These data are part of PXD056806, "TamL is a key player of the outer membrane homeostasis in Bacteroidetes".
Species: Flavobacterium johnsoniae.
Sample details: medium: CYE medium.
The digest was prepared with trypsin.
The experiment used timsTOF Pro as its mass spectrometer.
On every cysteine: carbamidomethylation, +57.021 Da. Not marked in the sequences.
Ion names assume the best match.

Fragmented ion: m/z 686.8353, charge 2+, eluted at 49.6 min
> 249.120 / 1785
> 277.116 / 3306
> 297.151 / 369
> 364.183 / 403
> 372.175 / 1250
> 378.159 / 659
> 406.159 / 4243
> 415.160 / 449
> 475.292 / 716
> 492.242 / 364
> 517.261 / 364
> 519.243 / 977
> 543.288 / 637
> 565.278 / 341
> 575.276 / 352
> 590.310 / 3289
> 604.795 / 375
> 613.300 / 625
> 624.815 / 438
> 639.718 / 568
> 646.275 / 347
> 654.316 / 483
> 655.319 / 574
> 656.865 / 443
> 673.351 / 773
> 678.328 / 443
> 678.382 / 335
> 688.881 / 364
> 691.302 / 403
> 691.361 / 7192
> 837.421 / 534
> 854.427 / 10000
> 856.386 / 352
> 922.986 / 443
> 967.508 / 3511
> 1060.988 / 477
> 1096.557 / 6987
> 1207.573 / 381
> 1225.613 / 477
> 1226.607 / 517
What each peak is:
m/z 475.292: y4
m/z 590.310: y5
m/z 691.361: y6
m/z 854.427: y7
m/z 967.508: y8
m/z 1096.557: y9
m/z 1225.613: y10
m/z 613.300: y10^2+
m/z 277.116: b2
m/z 406.159: b3
m/z 519.243: b4
m/z 673.351: y6-H2O
m/z 1207.573: y10-H2O
m/z 604.795: y10-NH3^2+
m/z 249.120: a2
m/z 378.159: a3
m/z 678.328: precursor-NH3^2+
m/z 372.175: int EEL
m/z 1226.607: y10 isotope
Suggested sequence: FEELYTDSQLK
How sure: almost certain
Other candidates: n/a
PTMs: none
Chemical formula: C62H93N13O22
Calculated monoisotopic mass: 1371.6558 Da
Share of listed intensity explained: 84%
Bond coverage: 7 of 10
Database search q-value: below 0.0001
Precursor neutral mass: 1371.656 Da